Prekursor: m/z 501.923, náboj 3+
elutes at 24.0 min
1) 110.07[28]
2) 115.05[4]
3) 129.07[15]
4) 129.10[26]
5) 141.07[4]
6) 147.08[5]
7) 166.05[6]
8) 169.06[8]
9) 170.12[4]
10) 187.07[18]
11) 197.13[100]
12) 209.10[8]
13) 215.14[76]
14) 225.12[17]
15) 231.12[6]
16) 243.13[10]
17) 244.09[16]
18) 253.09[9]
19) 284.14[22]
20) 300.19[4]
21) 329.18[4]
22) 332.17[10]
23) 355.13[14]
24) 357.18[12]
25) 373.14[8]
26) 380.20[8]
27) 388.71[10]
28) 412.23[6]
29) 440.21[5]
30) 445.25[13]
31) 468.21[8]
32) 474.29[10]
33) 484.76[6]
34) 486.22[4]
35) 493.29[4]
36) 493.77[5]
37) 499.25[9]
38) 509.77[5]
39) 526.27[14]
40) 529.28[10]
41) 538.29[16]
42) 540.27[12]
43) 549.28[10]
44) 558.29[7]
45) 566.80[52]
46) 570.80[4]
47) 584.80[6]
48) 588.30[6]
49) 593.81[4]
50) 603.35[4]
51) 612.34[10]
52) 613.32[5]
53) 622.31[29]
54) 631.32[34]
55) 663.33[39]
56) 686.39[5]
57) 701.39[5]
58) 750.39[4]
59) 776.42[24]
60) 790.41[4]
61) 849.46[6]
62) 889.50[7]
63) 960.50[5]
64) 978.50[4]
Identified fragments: {"147.08": "y2", "284.14": "y3", "412.23": "y4", "526.27": "y5", "663.33": "y6", "332.17": "y6²⁺", "776.42": "y7", "388.71": "y7²⁺", "889.50": "y8", "445.25": "y8²⁺", "509.77": "y9²⁺", "538.29": "y10²⁺", "566.80": "y11²⁺", "631.32": "y12²⁺", "243.13": "b2", "486.22": "b5", "129.07": "y2-H2O", "529.28": "y10-H2O²⁺", "558.29": "y11-NH3²⁺", "622.31": "y12-H2O²⁺", "225.12": "b2-H2O", "468.21": "b5-H2O", "215.14": "a2", "115.05": "GG internal", "169.06": "EG-H2O internal", "187.07": "EG internal", "209.10": "HA internal", "244.09": "EGG internal", "357.18": "IEGG internal", "373.14": "EGGE internal", "380.20": "HNK internal", "493.29": "IHNK internal", "110.07": "imm(H)"}
Assignment: EIEGGEIIHNKHAG (0.99)
Modified residues: none
Formula: C64H102N20O22
Share of listed intensity explained: 64%
Cleavages seen: 11 of 13
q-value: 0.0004
Protein match: ARL14 effector protein (ARL14EP, Q8N8R7)

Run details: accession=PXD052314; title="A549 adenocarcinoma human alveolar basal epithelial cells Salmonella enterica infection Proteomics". The study's record names Escherichia coli and Homo sapiens. Sample details: strain: A549; material: cells. No digest: the peptides were measured without adding a protease. MS instrument: Orbitrap Exploris 480 | fragmentation: HCD.